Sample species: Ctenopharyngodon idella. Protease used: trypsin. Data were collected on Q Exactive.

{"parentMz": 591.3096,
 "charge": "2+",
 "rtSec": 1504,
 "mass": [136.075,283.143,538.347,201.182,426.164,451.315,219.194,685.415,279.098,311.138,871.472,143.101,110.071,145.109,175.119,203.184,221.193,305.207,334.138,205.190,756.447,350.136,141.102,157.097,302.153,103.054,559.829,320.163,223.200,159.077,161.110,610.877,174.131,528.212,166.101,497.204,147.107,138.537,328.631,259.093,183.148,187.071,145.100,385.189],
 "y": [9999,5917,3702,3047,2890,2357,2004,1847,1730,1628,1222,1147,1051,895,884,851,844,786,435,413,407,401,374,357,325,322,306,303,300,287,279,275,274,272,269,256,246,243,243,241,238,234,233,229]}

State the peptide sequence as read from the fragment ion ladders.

Since the precursor at m/z 591.3096 has charge 2+, its neutral mass is 1180.605 Da.

The y-ion series, read from the C-terminus, with a start of 19.018 (water plus a proton):
y1 451.315: +432.297 = K(+304.21)
y2 538.347: +87.032 = S
y3 685.415: +147.068 = F
y4 756.447: +71.032 = A
y5 871.472: +115.025 = D
Subtract the last y ion from the whole peptide (MH+): 310.14 = maybe F + Y; order not shown

Stepping through the b ions from the N-terminus, beginning from a proton (1.007):
b2 311.138: +310.131 = maybe F + Y; order not shown
b3 426.164: +115.026 = D
b4 497.204: +71.040 = A
Last b ion to whole peptide (MH+, less water): 666.40 = an unresolved gap

Together the steps give [310.131 Da]DAFSK(+304.21), with each open stretch written as its mass.

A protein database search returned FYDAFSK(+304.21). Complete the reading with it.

- FY: calculated 310.132, observed 310.131
Calculated mass 1180.607 Da; observed 1180.605 Da.

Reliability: probable, 95%
Identified fragments:
136.075: imm(Y)
159.077: DA-CO internal
187.071: DA internal
279.098: YD internal
283.143: a2
311.138: b2
334.138: DAF internal
350.136: YDA internal
426.164: b3
451.315: y1
497.204: b4
538.347: y2
685.415: y3
756.447: y4
871.472: y5